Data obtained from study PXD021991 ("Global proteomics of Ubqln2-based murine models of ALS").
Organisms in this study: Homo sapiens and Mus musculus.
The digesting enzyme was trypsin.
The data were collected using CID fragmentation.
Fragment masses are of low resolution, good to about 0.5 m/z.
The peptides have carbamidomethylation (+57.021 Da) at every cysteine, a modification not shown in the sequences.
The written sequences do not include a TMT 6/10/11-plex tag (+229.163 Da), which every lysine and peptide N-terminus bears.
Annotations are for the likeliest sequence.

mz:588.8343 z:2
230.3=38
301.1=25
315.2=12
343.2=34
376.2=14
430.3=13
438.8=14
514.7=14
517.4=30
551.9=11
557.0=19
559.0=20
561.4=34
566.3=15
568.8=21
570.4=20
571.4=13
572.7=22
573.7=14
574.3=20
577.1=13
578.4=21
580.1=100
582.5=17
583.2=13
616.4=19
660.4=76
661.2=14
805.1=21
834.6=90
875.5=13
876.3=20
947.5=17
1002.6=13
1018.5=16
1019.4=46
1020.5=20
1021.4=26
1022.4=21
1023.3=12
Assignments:
y5: 517.4
y6 +V: 616.4
y8 +SM: 834.6
b1 +L: 343.2
b2 +S: 430.3
b3 +M: 561.4
b4 +V: 660.4
b8: 1002.6
y3-H2O or a1: 315.2
parent-H2O²⁺: 580.1
b4+i: 661.2
Sequences that fit: {"LSMVPSSAR": 0.95}
Modified residues: only the fixed ones
Monoisotopic mass: 1175.6535 Da
Backbone bonds with an ion: 5 of 8
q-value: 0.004
Protein match: FAD synthase (Flad1, Q8R123)
Residues whose order the peaks leave open: P5-A8